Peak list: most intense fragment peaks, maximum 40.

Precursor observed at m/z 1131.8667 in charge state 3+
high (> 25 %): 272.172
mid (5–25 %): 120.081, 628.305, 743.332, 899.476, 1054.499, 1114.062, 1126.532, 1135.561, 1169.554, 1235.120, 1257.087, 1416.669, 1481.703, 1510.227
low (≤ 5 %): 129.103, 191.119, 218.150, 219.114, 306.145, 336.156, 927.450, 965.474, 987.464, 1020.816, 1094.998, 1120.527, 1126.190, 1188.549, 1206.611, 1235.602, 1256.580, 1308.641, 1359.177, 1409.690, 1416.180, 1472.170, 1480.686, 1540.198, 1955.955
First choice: YATVQGYVHDMGAAMQGGVGGHAGLFSNANDVAK
Est. probability: 60%
Peak identities: 1126.532 -> precursor-NH3³⁺ M+1, 120.081 -> imm(F), 1135.561 -> y11, 1206.611 -> y12, 965.474 -> y9, 336.156 -> b3, 1126.190 -> precursor-NH3³⁺, 129.103 -> y1-H2O, 1256.580 -> y26²⁺, 218.150 -> y2

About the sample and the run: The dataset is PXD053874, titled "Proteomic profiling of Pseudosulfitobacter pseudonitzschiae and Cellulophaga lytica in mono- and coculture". The study covers Cellulophaga lytica and Pseudosulfitobacter pseudonitzschiae. Recorded for this sample: material: cells from agar colonies; medium: RMAR agar (1.2% agar). Protease: trypsin. These are HCD spectra acquired on Orbitrap Exploris 480.